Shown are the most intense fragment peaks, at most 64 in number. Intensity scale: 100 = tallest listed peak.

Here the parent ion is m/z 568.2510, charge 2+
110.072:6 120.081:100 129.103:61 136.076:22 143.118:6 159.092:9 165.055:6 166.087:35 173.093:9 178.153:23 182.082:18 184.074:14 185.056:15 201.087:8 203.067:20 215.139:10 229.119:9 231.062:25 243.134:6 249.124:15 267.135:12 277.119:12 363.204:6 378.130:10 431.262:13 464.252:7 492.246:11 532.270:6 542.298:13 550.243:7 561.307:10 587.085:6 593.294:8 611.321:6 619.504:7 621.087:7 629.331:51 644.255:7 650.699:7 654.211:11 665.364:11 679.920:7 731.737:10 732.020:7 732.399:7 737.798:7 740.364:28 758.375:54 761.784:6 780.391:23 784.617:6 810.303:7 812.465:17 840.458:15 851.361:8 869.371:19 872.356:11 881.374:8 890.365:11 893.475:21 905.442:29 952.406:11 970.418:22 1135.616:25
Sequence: DDFESKFTF (0.99)
Modified residues: none
Calculated monoisotopic mass: 1134.4870 Da
Precursor mass error: +0.4 ppm
Share of listed intensity explained: 49%
Bonds covered: 6 of 8
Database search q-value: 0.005
Protein match: WAS/WASL-interacting protein family member 3 (WIPF3, A6NGB9)
Protein's organism: Homo sapiens
Precursor neutral mass: 1134.487 Da
Fragment ions: 120.08 -> imm. F, 758.38 -> y6, 629.33 -> y5, 166.09 -> y1, 905.44 -> y7, 740.36 -> y6-H2O, 231.06 -> b2, 970.42 -> b8, 203.07 -> a2, 869.37 -> b7, 249.12 -> y2-H2O, 542.30 -> y4, 267.14 -> y2, 277.12 -> int. FE, 952.41 -> b8-H2O, 492.25 -> int. FESK, 378.13 -> b3, 851.36 -> b7-H2O, 464.25 -> int. SKFT, 363.20 -> int. SKF, 611.32 -> y5-H2O

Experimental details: Organism of origin: Homo sapiens. The sample: strain: HCT116; material: colon cancer cells. Undigested sample; no protease applied. The data come from Orbitrap Fusion Lumos.